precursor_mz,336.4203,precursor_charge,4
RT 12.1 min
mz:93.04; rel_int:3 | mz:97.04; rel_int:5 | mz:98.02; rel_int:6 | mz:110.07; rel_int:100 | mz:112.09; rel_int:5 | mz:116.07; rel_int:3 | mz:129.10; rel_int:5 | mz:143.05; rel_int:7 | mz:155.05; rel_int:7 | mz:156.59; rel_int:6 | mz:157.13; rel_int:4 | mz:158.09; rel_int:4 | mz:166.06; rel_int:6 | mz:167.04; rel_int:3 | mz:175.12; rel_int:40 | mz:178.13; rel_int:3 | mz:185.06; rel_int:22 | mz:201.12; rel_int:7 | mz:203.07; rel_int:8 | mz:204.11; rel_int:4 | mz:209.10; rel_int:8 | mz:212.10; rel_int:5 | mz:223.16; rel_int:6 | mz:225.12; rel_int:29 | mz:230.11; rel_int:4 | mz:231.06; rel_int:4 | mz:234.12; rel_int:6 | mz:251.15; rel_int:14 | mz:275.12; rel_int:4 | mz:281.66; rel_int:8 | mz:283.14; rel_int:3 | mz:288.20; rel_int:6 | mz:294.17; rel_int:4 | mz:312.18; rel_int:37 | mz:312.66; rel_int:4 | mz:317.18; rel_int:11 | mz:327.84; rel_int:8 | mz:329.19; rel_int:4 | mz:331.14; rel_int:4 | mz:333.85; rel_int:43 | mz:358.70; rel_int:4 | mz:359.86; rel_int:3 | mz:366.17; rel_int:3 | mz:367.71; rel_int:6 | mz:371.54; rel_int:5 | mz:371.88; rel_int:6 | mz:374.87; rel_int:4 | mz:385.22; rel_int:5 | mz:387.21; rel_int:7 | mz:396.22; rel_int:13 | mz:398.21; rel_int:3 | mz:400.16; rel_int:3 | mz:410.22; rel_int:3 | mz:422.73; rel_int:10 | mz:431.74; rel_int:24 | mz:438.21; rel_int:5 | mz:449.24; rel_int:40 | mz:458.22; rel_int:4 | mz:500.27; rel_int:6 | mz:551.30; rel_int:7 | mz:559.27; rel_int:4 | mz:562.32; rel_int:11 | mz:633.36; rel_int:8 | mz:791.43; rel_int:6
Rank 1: DDLHAGTALHHR, 99%
Chemical formula: C56H87N21O18 | Calculated mass: 1341.6538 Da | Protein match: POU domain, class 3, transcription factor 3 (POU3F3, P20264) | Residues: 156-167 | Neutral mass: 1341.652 Da
Assignments:
y(1) +R: 175.12
y(2) +H: 312.18
y(2)++: 156.59
y(3) +H: 449.24
y(3)++: 225.12
y(4) +L: 562.32
y(4)++: 281.66
y(5) +A: 633.36
y(5)++: 317.18
y(6)++ +T: 367.71
y(7) +G: 791.43
y(7)++: 396.22
y(8)++ +A: 431.74
y(9)++ +H: 500.27
y(9)+++: 333.85
y(10)+++ +L: 371.54
b(2) +DD: 231.06
y(1)-NH3: 158.09
y(2)-H2O: 294.17
y(6)-H2O++: 358.70
y(7)-H2O++: 387.21
y(8)-H2O++: 422.73
a(2): 203.07
internal-HA: 209.10
internal-AGT-H2O: 212.10
internal-LH-CO: 223.16
internal-AGT: 230.11
internal-LH: 251.15
internal-HH: 275.12
imm H: 110.07
imm R-NH3: 112.09
y(10)+++ 13C: 371.88

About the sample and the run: Sample: Homo sapiens. Proteolysis was carried out with trypsin. Tandem mass spectra were obtained by HCD.